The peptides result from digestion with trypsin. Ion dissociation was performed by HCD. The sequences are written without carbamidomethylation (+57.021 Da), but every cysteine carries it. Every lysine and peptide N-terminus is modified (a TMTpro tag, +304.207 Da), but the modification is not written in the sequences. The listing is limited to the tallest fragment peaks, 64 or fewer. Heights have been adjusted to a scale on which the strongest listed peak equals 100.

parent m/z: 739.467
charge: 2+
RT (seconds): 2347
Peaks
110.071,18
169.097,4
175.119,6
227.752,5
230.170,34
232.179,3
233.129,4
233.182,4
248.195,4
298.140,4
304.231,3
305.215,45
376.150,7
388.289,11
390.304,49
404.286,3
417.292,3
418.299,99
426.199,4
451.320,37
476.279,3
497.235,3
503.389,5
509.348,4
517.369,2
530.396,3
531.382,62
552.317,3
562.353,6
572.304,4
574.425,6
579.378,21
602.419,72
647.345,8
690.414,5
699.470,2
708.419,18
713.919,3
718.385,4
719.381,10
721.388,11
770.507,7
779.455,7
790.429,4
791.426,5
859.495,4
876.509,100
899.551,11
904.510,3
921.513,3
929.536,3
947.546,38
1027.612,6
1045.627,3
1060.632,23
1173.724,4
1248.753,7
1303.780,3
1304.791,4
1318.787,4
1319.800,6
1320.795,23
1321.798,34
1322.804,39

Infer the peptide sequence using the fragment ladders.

Converting the precursor at m/z 739.467 (2+) to neutral mass gives 1476.919 Da.

y series, C-terminal end first, starting from the mass of water plus a proton (19.018):
y1 451.320: +432.302 = K(+304.21)
y2 579.378: +128.058 = Q
y3 708.419: +129.041 = E
y4 779.455: +71.036 = A
y5 876.509: +97.054 = P
y6 947.546: +71.037 = A
y7 1060.632: +113.086 = L/I
What remains between the final y ion and the whole peptide (MH+)? 417.29 = L/I with the terminal +304.21

b series (read from the N-terminus; start 1.007, a proton):
b1 418.299: +417.292 = L/I with the terminal +304.21
b2 531.382: +113.083 = L/I
b3 602.419: +71.037 = A
b4 699.470: +97.051 = P
b5 770.507: +71.037 = A
b6 899.551: +129.044 = E
b7 1027.612: +128.061 = Q
Last b ion to whole peptide (MH+, less water): 432.30 = K(+304.21)

Answer: the peptide is IIAPAEQK, with calculated mass 1476.916 Da. The masses do not tell L from I, so that choice is not read from the ladders.

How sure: 99%
Annotated peaks:
* 876.509 = y5
* 418.299 = b1
* 602.419 = b3
* 531.382 = b2
* 390.304 = a1
* 305.215 = whole tag
* 947.546 = y6
* 451.320 = y1
* 1060.632 = y7
* 579.378 = y2
* 708.419 = y3
* 899.551 = b6
* 770.507 = b5
* 779.455 = y4
* 1027.612 = b7
* 574.425 = a3
* 562.353 = y2-17
* 690.414 = y3-18
* 503.389 = a2
* 298.140 = int PAE
* 169.097 = int AP
* 426.199 = int PAEQ
* 929.536 = y6-18
* 699.470 = b4